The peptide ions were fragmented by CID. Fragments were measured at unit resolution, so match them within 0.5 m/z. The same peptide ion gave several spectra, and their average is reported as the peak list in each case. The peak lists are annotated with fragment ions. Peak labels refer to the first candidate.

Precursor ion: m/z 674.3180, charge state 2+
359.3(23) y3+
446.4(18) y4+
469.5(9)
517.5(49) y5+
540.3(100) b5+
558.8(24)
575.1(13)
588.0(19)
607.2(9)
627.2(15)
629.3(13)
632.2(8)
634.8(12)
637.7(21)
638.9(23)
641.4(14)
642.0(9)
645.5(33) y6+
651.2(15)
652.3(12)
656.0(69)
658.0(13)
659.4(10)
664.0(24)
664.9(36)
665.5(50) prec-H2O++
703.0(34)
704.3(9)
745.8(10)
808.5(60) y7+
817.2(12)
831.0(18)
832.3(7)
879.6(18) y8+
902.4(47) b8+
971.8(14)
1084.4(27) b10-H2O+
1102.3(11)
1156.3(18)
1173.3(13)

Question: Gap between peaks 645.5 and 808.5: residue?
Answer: The match is tyrosine (Y): gap 163.0, residue mass 163.1.

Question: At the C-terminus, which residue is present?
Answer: R = arginine.

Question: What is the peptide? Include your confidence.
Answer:
  Q[Gln->pyro-Glu]QDNAYQASLAR (0.99)

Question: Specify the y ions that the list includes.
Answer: y3, y4, y5, y6, y7 and y8.

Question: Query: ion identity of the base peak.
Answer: m/z 540.3 is b5+: the first 5 residues (QQDNA), charge 1+.